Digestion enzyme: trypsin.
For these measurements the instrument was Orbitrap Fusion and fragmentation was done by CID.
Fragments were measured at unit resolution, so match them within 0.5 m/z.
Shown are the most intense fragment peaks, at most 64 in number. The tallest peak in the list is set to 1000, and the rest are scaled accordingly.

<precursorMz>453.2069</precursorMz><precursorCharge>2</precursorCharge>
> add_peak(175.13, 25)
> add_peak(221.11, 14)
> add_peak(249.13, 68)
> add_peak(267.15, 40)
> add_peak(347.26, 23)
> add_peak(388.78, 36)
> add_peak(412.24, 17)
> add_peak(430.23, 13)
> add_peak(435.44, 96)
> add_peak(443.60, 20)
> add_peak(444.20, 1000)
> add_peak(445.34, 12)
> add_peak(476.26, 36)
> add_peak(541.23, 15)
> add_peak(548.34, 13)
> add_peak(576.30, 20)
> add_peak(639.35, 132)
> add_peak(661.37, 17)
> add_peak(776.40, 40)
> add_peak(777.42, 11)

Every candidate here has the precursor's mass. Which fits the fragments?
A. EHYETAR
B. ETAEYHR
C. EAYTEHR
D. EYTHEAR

A, that is, EHYETAR.

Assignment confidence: 99%
Assigned peaks: 175.13 [y1]; 249.13 [b2-H2O]; 267.15 [b2]; 347.26 [y3]; 388.78 [y6^2]; 412.24 [b3-H2O]; 430.23 [b3]; 444.20 [precursor-H2O^2]; 476.26 [y4]; 541.23 [b4-H2O]; 639.35 [y5]; 776.40 [y6]; 777.42 [y6 isotope]